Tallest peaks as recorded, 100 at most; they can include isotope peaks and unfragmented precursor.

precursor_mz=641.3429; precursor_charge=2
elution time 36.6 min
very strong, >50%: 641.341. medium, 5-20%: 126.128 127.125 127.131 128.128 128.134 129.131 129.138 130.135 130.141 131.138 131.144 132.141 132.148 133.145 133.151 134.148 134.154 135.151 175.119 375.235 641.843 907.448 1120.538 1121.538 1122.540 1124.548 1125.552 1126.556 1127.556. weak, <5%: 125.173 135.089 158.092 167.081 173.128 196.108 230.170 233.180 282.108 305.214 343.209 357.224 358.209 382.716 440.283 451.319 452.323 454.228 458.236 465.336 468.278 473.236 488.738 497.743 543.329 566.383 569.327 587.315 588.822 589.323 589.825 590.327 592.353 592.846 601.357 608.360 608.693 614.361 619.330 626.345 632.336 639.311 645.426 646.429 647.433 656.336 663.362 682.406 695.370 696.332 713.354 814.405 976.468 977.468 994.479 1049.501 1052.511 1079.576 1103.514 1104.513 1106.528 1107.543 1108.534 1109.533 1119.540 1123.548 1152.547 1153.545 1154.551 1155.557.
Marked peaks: 126.13 is reporter ion, 127.13 is reporter ion, 127.13 is reporter ion, 128.13 is reporter ion, 128.13 is reporter ion, 129.13 is reporter ion, 129.14 is reporter ion, 130.14 is reporter ion, 130.14 is reporter ion, 131.14 is reporter ion, 131.14 is reporter ion, 132.14 is reporter ion, 132.15 is reporter ion, 133.15 is reporter ion, 133.15 is reporter ion, 134.15 is reporter ion, 134.15 is reporter ion, 135.15 is reporter ion, 158.09 is y1-NH3, 175.12 is y1, 282.11 is int S(-18.01)PD, 305.21 is intact tag, 357.22 is y3-H2O, 358.21 is y3-NH3, 375.24 is y3, 440.28 is a1, 468.28 is b1, 473.24 is y4-NH3, 569.33 is b2, 587.32 is y5, 626.35 is b3, 632.34 is precursor-H2O^2+, 639.31 is y6-NH3, 641.34 is precursor^2+, 641.84 is precursor^2+ iso1, 656.34 is y6, 695.37 is b4, 696.33 is y7-NH3, 713.35 is y7, 814.41 is y8, 907.45 is b6, 976.47 is b7-H2O, 994.48 is b7
Putative peptide: (+304.21)-YTGS(-18.01)PDSLR, strong, 90%
PTMs: a TMTpro tag on the N-terminus and dehydration on S4 | Calculated monoisotopic mass: 1280.6686 Da | Matched intensity: 67% | Bonds covered: 7 of 8 | Residues the ladder does not order: P5-D6

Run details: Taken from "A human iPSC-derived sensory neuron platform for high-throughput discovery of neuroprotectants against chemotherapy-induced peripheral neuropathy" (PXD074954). The sample analysed here came from Homo sapiens. Sample details: run type: fraction series; extract: Fe-NTA phosphopeptide enrichment; fraction: 21. Protein digestion was performed with trypsin. The spectra come from Orbitrap Ascend, and fragmentation was by HCD.